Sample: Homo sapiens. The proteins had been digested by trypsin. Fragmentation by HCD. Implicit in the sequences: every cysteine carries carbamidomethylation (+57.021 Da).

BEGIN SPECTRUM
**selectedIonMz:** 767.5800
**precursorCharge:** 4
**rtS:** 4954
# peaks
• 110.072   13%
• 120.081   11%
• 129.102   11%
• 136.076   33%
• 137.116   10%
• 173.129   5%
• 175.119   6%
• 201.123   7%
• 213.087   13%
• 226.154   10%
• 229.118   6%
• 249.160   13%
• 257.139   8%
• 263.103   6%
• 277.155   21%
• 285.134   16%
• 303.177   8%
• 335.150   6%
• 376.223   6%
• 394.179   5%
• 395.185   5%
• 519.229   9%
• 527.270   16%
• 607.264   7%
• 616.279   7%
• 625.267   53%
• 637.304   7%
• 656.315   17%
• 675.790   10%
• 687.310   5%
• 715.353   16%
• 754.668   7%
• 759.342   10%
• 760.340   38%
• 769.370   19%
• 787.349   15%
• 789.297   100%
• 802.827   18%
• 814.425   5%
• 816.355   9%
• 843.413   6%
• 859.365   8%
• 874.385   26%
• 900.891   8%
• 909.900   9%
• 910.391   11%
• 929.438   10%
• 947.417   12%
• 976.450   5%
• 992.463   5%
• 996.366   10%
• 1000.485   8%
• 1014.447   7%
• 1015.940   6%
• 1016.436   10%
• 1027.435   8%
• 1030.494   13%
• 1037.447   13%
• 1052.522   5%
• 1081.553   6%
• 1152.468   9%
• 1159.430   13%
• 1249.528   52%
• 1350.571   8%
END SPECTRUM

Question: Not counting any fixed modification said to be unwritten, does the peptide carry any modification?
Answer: Yes, modified as follows: deamidation on N9.

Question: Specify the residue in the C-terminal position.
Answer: Arginine [R].

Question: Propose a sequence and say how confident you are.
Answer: HFQCTDPKN[+0.9840]CSVELTPDYSMESHQR, 0.99

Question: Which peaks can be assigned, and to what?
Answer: Imm-H at 110.072, Imm-F at 120.081, Imm-Y at 136.076, y1 at 175.119, int(VE-CO) at 201.123, int(DP) at 213.087, int(PK) at 226.154, int(VE) at 229.118, a2 at 257.139, b2 at 285.134, y2 at 303.177, y6++ at 394.179, b3-H2O at 395.185, y8++ at 519.229, y4 at 527.270, y10++ at 625.267, y5 at 656.315, y11++ at 675.790, int(PKN[+0.9840]CSV) at 687.310, y19+++ at 760.340, y6 at 787.349, b6 at 789.297, b13++ at 802.827, b14++ at 859.365, y7 at 874.385, b15-H2O++ at 900.891, b15++ at 909.900, b8 at 1014.447, b17++ at 1015.940, b17++ 13C at 1016.436, y17++ at 1027.435, y8 at 1037.447, y9 at 1152.468, y10 at 1249.528, y11 at 1350.571

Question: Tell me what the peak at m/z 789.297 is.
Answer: The m/z 789.297 peak is b6, meaning the first 6 residues (HFQCTD), charge 1+.